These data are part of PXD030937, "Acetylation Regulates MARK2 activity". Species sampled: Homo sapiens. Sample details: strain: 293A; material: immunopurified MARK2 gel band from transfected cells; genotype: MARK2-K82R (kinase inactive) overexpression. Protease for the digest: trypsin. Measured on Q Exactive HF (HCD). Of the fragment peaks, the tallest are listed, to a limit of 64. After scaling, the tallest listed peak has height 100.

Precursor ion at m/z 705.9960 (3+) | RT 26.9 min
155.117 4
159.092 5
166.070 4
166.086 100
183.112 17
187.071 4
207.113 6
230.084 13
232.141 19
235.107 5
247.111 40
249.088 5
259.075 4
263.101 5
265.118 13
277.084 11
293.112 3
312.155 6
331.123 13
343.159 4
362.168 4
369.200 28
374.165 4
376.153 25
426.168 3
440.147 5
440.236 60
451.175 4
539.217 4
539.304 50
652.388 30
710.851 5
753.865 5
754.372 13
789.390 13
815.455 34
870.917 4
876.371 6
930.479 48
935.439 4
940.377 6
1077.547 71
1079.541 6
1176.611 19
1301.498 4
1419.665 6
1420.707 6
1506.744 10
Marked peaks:
183.112 → b_2-CH4SO
187.071 → internal GE
207.113 → internal YA-CO
232.141 → y_2
235.107 → internal YA
247.111 → b_2
249.088 → internal M[+15.9949]E-CO
259.075 → internal M[+15.9949]E-H2O
263.101 → internal FD
265.118 → internal EY-CO
277.084 → internal M[+15.9949]E
293.112 → internal EY
312.155 → b_3-CH4SO
331.123 → internal SGGE
343.159 → internal GGEV
362.168 → internal VFD
369.200 → y_3
376.153 → b_3
426.168 → internal FDY
440.147 → internal M[+15.9949]EY
440.236 → y_4
539.217 → b_4
539.304 → y_5
652.388 → y_6
753.865 → y_14++
789.390 → y_15++
815.455 → y_7
870.917 → y_16++
876.371 → b_9-CH4SO
930.479 → y_8
935.439 → y_17++
940.377 → b_9
1077.547 → y_9
1176.611 → y_10
1506.744 → y_14
Call: VM[+15.9949]EYASGGEVFDYLVAHGR
Confidence: 0.99
Modifications: oxidation on M2
Elemental formula: C94H138N24O30S
Calculated mass: 2114.9731 Da
Mass error: -3.3 ppm
Cleavages seen: 13 of 18
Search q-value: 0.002